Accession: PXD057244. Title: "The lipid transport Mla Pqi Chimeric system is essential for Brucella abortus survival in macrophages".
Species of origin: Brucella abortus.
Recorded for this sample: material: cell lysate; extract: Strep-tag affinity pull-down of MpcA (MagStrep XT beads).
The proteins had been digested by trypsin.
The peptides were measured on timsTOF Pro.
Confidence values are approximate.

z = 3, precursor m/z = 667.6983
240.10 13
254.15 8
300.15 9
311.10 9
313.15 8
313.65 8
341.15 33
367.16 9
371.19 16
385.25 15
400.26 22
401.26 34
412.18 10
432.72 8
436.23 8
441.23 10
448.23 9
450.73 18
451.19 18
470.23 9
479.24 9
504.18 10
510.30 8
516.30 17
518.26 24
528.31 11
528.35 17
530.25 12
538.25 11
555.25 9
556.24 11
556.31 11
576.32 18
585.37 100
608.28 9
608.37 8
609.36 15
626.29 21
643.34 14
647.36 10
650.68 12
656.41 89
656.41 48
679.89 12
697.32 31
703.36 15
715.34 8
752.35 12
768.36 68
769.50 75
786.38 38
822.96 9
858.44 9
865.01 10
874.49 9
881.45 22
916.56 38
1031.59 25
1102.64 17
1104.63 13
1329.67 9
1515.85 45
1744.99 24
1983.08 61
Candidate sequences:
  QQTQSAAAIADFLAGKPGVK [firm]
Modifications: none
Chemical formula: C88H145N25O28
Calculated mass: 2000.0691 Da
Mass error: +2.0 ppm
Matched intensity: 57%
Backbone bonds with an ion: 12 of 19
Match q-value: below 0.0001
From protein: O-succinylhomoserine sulfhydrylase (metZ, Q57F53)
Residues: 267-286
Neutral mass: 2000.073 Da
Residues the ladder does not order: T3-Q4, S5-A7, P17-K20
Annotated peaks: y6 (585.37), y7 (656.41), y8 (769.50), b8-H2O (768.36), y16 (1515.85), b8 (786.38), y9 (916.56), b3-NH3 (341.15), b7-H2O (697.32), y10 (1031.59), y18 (1744.99), b9-H2O (881.45), y4 (400.26), b6-H2O (626.29), y11 (1102.64), y5 (528.35), y10++ (516.30), y8++ (385.25), b2-NH3 (240.10), b5-NH3 (556.24), b5-H2O (555.25), int(PGV) (254.15), y12++ (608.37), b7 (715.34)